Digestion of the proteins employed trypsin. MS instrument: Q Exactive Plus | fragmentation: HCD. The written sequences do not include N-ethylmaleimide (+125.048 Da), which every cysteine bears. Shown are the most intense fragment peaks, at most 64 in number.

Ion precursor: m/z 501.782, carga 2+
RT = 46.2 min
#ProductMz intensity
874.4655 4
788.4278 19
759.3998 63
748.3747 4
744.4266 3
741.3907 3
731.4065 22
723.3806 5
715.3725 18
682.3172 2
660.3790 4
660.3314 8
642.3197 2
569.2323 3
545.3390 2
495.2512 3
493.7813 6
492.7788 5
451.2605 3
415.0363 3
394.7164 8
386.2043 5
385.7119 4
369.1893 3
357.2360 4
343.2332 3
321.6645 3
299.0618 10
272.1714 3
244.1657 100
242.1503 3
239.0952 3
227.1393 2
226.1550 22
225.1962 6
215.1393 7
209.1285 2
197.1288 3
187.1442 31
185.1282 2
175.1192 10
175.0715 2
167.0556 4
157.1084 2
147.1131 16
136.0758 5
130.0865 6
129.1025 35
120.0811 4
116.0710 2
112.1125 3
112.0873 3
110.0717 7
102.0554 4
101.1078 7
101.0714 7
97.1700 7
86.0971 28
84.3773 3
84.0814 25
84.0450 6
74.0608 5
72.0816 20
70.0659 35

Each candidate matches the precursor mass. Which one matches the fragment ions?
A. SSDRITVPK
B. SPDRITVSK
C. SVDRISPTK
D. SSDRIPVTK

A
Matched ions (b and y): 7 for A, 1 for B, 2 for C and 3 for D.

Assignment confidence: 0.99
Fragment matches:
mz,ion
244.1657,y2
759.3998,b7
70.0659,imm. P
129.1025,y1-H2O
187.1442,internal-IT-CO
86.0971,imm. L/I
84.0814,imm. K-NH3
731.4065,a7
226.1550,y2-H2O
72.0816,imm. V
147.1131,y1
660.3314,b6
215.1393,internal-IT
101.1078,imm. K
130.0865,y1-NH3
492.7788,parent-H2O²⁺
74.0608,imm. T
357.2360,y6²⁺
112.0873,imm. R-NH3
197.1288,internal-VP
343.2332,y3
321.6645,b6-H2O²⁺
741.3907,b7-H2O
642.3197,b6-H2O
227.1393,y2-NH3
175.0715,b2